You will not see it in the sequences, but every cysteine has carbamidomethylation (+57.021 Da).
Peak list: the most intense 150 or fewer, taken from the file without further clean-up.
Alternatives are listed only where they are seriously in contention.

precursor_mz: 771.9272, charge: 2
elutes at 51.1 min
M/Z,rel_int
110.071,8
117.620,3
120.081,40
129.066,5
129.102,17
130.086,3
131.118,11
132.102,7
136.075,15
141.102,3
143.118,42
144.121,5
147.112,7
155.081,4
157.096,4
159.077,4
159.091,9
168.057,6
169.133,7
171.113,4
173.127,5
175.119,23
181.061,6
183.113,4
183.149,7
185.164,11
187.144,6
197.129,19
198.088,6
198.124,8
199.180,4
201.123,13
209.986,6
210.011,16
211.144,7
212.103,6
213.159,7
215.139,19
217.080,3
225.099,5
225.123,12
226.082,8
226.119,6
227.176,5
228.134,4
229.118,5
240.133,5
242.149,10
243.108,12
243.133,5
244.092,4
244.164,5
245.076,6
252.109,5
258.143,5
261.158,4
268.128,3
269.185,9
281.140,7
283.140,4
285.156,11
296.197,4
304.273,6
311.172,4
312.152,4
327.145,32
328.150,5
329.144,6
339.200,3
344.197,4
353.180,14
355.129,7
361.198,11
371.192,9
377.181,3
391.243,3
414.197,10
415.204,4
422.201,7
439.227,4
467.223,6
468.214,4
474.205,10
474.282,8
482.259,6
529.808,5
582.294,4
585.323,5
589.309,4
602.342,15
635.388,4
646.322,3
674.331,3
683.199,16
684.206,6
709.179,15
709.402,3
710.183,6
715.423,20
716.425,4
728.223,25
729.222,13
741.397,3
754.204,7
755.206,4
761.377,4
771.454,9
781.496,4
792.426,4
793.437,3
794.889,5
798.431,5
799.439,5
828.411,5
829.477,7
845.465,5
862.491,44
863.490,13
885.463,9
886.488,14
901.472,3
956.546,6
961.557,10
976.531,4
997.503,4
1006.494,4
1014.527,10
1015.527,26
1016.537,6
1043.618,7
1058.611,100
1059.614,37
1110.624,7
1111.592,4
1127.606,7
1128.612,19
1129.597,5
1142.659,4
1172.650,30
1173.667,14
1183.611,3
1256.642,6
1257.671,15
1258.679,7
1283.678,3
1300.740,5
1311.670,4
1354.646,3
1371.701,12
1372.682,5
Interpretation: ELQNPVFLQIWR (prob. 99%)
Modifications: none
Molecular formula: C73H111N19O18
Error: +2.8 ppm
Explained intensity: 34%
Source protein: HEAT repeat-containing protein (TGGT1_215040, S7VZF7)
Location: 1669-1680
Protein's organism: Toxoplasma gondii
Residues the ladder does not order: E1-L2
Annotation:
120.081 immonium F
159.091 immonium W
175.119 y1
215.139 a2
225.123 b2-H2O
243.133 b2
311.172 int NPV
344.197 int PVF
353.180 b3-H2O
361.198 y2
371.192 b3
439.227 int QNPV
467.223 b4-H2O
468.214 b4-NH3
474.282 y3
529.808 y8^2
582.294 b5
602.342 y4
715.423 y5
716.425 y5 M+1
845.465 y6-NH3
862.491 y6
863.490 y6 M+1
961.557 y7
1058.611 y8
1059.614 y8 M+1
1172.650 y9
1283.678 y10-NH3

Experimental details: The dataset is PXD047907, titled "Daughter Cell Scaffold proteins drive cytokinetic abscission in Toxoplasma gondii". Species of origin: Toxoplasma gondii GT1. Experimental condition: material: tachyzoites. The protein sample was treated with trypsin for digestion. Note that the instrument was Q Exactive.